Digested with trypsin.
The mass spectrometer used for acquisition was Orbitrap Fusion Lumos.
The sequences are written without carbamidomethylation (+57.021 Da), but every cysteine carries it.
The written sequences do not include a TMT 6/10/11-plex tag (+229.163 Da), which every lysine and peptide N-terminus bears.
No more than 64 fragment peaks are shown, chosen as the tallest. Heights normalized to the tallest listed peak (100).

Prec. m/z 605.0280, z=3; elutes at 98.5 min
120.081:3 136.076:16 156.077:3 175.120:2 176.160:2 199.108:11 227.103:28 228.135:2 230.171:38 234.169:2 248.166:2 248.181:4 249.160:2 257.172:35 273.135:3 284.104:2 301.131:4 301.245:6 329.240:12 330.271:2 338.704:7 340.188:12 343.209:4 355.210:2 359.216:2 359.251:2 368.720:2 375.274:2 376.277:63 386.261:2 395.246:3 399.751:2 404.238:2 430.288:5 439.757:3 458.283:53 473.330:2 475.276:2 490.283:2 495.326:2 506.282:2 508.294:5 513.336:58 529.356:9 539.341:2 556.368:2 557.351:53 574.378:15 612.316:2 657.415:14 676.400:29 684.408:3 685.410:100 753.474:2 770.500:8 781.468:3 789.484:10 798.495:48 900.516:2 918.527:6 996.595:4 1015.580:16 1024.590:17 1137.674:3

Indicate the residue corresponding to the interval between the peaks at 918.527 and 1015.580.
Between the peaks lies a gap of 97.053, matching proline (P), for which the residue mass is 97.053.

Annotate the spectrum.
685.410 b4, 376.277 y1, 513.336 y2, 557.351 b3, 458.283 b2, 798.495 b5, 230.171 intact tag, 257.172 y2^2, 676.400 y3, 227.103 int. PE, 1024.590 b7, 136.076 imm. Y, 1015.580 y6, 657.415 a4, 329.240 b1, 340.188 int. LPE, 199.108 int. PE-CO, 789.484 y4, 529.356 a3, 770.500 a5, 338.704 y3^2, 301.245 a1, 918.527 y5, 430.288 a2, 508.294 y6^2, 301.131 int. YH, 996.595 a7, 1137.674 b8, 273.135 int. YH-CO, 395.246 y4^2, 781.468 b5-NH3, 900.516 y5-H2O, 495.326 y2-H2O, 228.135 int. VQ, 539.341 b3-H2O, 359.251 y1-NH3

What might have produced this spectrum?
VEVQLPELYHK
Est. probability: 99%
Alternative assignments: n/a

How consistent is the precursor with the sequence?
m/z calculated: 605.0256. Resulting error: +3.9 ppm.

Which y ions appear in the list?
y1, y2, y3, y4, y5 and y6.